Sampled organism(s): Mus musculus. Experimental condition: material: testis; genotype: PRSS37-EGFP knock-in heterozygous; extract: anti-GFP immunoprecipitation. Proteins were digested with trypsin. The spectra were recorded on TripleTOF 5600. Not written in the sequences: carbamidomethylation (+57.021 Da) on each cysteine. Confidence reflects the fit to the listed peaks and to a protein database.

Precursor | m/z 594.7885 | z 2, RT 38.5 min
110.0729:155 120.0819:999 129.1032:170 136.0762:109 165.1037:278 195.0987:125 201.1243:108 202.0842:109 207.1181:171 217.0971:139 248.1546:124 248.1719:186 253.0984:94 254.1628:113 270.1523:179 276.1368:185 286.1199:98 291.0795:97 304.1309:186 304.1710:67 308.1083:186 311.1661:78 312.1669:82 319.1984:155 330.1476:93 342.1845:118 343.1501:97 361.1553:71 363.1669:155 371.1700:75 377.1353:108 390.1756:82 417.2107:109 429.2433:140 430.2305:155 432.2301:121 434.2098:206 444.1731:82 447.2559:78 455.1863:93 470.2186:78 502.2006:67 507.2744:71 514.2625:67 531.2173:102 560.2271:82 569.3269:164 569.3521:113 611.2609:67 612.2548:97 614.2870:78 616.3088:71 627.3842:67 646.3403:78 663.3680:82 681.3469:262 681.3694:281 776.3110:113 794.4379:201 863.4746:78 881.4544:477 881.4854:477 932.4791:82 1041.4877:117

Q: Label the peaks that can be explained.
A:
- y3, 319.1984
- y4, 447.2559
- y6, 681.3469
- y7, 794.4379
- y8, 881.4854
- y9, 1041.4877
- b2, 308.1083
- y1-H2O, 129.1032
- y4-H2O, 429.2433
- y4-NH3, 430.2305
- y8-H2O, 863.4746
- y8-H2O 2+, 432.2301
- b3-H2O, 377.1353
- int(CSL), 361.1553
- int(SFQ), 363.1669
- imm(F), 120.0819

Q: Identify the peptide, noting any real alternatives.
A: FCSLSFQATK (0.99)

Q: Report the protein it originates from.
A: Tudor domain-containing protein 7 (Tdrd7, Q8K1H1), residues 555 to 564.

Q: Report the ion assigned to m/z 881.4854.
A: Ion: y8. m/z: 881.4854. Corresponds to the last 8 residues (SLSFQATK), charge 1+.